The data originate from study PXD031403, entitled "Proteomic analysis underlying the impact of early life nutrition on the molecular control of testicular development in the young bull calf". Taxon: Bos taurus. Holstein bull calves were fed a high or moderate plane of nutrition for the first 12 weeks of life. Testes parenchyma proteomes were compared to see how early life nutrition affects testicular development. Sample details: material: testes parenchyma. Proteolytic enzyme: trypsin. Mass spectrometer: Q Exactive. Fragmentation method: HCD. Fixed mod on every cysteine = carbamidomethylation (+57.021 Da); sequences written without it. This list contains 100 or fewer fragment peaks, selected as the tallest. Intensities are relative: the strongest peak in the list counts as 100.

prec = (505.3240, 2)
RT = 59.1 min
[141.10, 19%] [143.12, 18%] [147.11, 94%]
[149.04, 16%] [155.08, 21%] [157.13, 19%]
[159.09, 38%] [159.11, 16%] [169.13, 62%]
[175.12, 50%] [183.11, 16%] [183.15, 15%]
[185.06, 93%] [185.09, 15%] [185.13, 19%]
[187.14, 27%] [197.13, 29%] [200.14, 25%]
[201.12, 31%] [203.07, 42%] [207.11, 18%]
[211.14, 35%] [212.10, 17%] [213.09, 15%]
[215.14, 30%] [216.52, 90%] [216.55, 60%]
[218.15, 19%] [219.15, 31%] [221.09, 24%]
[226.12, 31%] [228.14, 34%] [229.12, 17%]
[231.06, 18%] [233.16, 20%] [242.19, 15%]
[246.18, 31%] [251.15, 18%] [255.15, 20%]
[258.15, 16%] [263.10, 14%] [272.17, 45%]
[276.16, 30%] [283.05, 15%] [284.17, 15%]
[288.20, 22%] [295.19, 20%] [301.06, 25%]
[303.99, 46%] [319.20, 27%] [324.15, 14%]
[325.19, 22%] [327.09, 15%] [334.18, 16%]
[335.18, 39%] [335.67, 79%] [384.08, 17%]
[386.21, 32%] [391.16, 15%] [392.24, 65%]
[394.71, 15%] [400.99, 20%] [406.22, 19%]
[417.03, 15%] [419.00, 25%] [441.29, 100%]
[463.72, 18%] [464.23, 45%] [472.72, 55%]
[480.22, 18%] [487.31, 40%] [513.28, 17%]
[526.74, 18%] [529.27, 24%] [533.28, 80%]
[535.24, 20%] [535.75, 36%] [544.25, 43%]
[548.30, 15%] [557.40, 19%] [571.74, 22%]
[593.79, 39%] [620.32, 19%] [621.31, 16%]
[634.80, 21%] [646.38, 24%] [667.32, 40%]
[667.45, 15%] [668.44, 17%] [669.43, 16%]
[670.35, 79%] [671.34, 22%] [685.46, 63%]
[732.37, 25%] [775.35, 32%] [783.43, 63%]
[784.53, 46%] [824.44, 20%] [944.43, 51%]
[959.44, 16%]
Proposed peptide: AGPVQVLVVK, probable
Modified residues: none
Monoisotopic mass: 1008.6332 Da
Precursor error: +0.3 ppm
Matched intensity: 13%
Bond coverage: 6 of 9
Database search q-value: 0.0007
Protein: Atlastin-1 (ATL1, Q58D72)
Species: Bos taurus
Neutral mass: 1008.633 Da
Fragment matches: 147.11 -> y(1), 226.12 -> b(3), 246.18 -> y(2), 325.19 -> b(4), 441.29 -> y(8)^2, 557.40 -> y(5), 685.46 -> y(6), 784.53 -> y(7)